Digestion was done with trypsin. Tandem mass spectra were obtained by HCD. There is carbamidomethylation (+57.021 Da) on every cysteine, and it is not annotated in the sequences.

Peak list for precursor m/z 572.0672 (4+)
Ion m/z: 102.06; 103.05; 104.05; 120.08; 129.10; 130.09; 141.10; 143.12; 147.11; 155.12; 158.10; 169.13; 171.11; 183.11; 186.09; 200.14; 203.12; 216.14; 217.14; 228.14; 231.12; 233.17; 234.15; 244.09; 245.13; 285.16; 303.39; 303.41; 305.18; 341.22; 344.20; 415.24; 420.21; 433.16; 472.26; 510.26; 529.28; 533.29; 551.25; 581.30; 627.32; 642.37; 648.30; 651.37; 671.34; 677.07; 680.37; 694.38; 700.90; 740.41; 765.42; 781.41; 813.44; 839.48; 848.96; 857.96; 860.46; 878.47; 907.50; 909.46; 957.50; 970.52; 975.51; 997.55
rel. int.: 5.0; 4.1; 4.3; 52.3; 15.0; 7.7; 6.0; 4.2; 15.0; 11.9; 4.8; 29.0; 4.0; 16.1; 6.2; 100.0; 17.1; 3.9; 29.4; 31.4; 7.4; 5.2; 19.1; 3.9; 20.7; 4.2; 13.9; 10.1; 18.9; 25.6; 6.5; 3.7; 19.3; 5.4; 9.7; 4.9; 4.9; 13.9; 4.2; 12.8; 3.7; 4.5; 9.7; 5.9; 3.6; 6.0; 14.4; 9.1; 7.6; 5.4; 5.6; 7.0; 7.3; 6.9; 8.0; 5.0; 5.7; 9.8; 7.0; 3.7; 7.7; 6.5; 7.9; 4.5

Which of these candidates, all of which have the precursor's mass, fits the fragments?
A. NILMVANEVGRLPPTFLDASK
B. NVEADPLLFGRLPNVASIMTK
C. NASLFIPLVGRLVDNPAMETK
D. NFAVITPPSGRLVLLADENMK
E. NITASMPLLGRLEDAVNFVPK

Candidate A, NILMVANEVGRLPPTFLDASK. The counts of b and y ions that match are 18 for A, 1 for B, 2 for C, 2 for D and 2 for E.

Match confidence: 99%
Explained peaks: a2 = 200.14, imm. F = 120.08, b2 = 228.14, int(LM-CO) = 217.14, b3 = 341.22, int(LM) = 245.13, y4 = 420.21, y2 = 234.15, y3 = 305.18, int(MV-CO) = 203.12, y1 = 147.11, y1-H2O = 129.10, y6 = 680.37, y5 = 533.29, y8 = 878.47, b4 = 472.26, y16-H2O++ = 848.96, y9 = 975.51, y9-H2O = 957.50, y1-NH3 = 130.09, y13++ = 700.90, int(MV) = 231.12, y15-H2O++ = 813.44, y7 = 781.41, y17++ = 907.50, int(LMV) = 344.20, int(AN) = 186.09, y12++ = 651.37, y8-H2O = 860.46, y14++ = 765.42, y16++ = 857.96, imm. E = 102.06, b6 = 642.37, imm. M = 104.05, int(VAN) = 285.16, int(VA-CO) = 143.12, int(VA) = 171.11, int(NE) = 244.09, y2-H2O = 216.14, int(PPTFLD) = 671.34